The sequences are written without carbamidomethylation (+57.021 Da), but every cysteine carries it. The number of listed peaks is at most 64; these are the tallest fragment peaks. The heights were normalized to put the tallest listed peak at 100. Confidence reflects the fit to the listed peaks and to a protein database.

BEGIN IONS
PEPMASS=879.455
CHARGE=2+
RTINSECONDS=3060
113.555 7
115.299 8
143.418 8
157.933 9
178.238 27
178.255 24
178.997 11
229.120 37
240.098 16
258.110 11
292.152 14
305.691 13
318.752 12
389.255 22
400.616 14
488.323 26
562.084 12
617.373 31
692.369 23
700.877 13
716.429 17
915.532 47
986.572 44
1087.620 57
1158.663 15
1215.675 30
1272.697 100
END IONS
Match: LDEQGGATAAQVEVNKK
Reliability: secure
Matched intensity: 75%; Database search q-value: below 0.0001; Protein: Myosin-4 (unc-54, P02566); Protein's organism: Caenorhabditis elegans; Residues the ladder does not order: L1-D2, A10-Q11, N15-K17
Fragment matches: 229.120: b2, 240.098: int(EQ-H2O), 258.110: int(EQ), 389.255: y3, 488.323: y4, 617.373: y5, 692.369: y14-NH3++, 700.877: y14++, 716.429: y6, 915.532: y8, 986.572: y9, 1087.620: y10, 1158.663: y11, 1215.675: y12, 1272.697: y13

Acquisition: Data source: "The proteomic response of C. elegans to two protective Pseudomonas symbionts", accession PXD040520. Species of origin: Caenorhabditis elegans. Sample details: material: whole body; genotype: wild type; treatment: Pseudomonas lurida MYb11; time: 12 h post L4 (young adult); medium: peptone-free medium plates. The proteins had been digested by trypsin. Peptides were fragmented with HCD and the spectra were recorded on Orbitrap Fusion Lumos.